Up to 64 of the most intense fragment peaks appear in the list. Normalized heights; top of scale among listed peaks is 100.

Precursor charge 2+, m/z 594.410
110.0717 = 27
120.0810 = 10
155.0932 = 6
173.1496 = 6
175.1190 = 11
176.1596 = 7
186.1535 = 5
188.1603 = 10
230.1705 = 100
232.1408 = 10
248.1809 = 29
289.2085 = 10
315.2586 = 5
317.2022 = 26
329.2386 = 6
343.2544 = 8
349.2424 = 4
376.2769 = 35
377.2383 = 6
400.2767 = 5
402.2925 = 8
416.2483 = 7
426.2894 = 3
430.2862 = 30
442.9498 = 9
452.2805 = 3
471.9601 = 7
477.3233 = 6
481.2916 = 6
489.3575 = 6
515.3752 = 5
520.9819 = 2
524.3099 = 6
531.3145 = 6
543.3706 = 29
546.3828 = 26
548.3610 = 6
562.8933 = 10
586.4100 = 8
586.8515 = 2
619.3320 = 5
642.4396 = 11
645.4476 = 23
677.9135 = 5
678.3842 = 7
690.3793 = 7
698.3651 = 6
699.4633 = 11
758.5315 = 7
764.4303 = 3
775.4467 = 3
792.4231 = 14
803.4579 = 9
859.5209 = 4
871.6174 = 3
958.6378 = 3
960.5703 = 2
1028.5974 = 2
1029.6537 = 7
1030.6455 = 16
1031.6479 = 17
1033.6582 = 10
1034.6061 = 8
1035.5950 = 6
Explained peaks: {"230.1705": "tag ion", "289.2085": "a1+", "317.2022": "b1+", "376.2769": "y1+", "402.2925": "a2+", "430.2862": "b2+", "489.3575": "y2+", "515.3752": "a3+", "543.3706": "b3+", "546.3828": "y3+", "642.4396": "b4+", "645.4476": "y4+", "699.4633": "b5+", "758.5315": "y5+", "871.6174": "y6+"}
Proposed peptide: [TMT6plex]-SLIVGLK[TMT6plex]
Match confidence: 99%
Runners-up: none close
PTMs: a TMT 6/10/11-plex tag on the N-terminus and a TMT 6/10/11-plex tag on K7; Elemental formula: C50[13C]8H104N10[15N]2O13; Theoretical neutral mass: 1186.8055 Da; Backbone bonds with an ion: 6 of 6; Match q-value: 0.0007; Protein match: Protein-glutamine gamma-glutamyltransferase 2 (TGM2, P21980); Protein positions: 419-425; Protein's organism: Homo sapiens

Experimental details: The sample was obtained from Homo sapiens. Experimental condition: run type: fraction series; material: synovial tissue; mixed groups: rheumatoid arthritis pools and osteoarthritis pools; extract: high pH reversed-phase peptide fraction. The proteins had been digested by trypsin. Setup: Q Exactive, HCD.